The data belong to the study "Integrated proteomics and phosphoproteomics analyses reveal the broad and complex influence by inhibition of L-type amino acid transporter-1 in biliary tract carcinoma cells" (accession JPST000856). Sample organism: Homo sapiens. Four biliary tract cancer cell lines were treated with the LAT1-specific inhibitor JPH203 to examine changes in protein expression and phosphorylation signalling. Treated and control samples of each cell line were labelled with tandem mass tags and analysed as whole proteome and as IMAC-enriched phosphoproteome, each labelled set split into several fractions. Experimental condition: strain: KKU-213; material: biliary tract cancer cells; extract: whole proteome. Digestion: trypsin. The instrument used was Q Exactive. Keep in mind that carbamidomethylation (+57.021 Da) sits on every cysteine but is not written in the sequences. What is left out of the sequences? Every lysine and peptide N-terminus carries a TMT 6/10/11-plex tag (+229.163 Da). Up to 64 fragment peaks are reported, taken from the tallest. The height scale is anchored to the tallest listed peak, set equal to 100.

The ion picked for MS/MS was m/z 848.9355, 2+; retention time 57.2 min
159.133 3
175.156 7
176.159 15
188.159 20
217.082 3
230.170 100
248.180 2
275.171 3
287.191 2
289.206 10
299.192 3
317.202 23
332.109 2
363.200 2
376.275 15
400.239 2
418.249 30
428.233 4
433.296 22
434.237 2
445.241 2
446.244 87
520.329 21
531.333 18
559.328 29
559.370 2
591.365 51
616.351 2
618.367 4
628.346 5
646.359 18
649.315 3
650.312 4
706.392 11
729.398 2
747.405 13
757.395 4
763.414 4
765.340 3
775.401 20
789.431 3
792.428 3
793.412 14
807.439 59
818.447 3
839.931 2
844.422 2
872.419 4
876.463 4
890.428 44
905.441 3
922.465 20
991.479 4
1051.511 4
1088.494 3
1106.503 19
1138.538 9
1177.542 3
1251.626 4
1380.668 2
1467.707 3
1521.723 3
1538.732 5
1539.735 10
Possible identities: {"SEISEN[+0.9840]TDASGK": 0.99}
PTMs: deamidation on N6 | Calculated monoisotopic mass: 1695.8569 Da | Error: -0.2 ppm | Intensity explained: 84% | Cleavages seen: 11 of 11 | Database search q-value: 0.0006 | Order taken from the database: none
Ion assignments: 376.275 [y(1)+], 433.296 [y(2)+], 520.329 [y(3)+], 591.365 [y(4)+], 706.392 [y(5)+], 807.439 [y(6)+], 922.465 [y(7)+], 1051.511 [y(8)+], 1138.538 [y(9)+], 1251.626 [y(10)+], 1380.668 [y(11)+], 317.202 [b(1)+], 446.244 [b(2)+], 559.328 [b(3)+], 646.359 [b(4)+], 775.401 [b(5)+], 890.428 [b(6)+], 991.479 [b(7)+], 1106.503 [b(8)+], 1177.542 [b(9)+], 789.431 [y(6)-H2O+], 905.441 [y(7)-NH3+], 428.233 [b(2)-H2O+], 628.346 [b(4)-H2O+], 757.395 [b(5)-H2O+], 872.419 [b(6)-H2O+], 1088.494 [b(8)-H2O+], 289.206 [a(1)+], 418.249 [a(2)+], 531.333 [a(3)+], 618.367 [a(4)+], 747.405 [a(5)+], 839.931 [precursor-H2O++], 217.082 [int(SE)], 332.109 [int(SEN[+0.9840])], 230.170 [intact tag]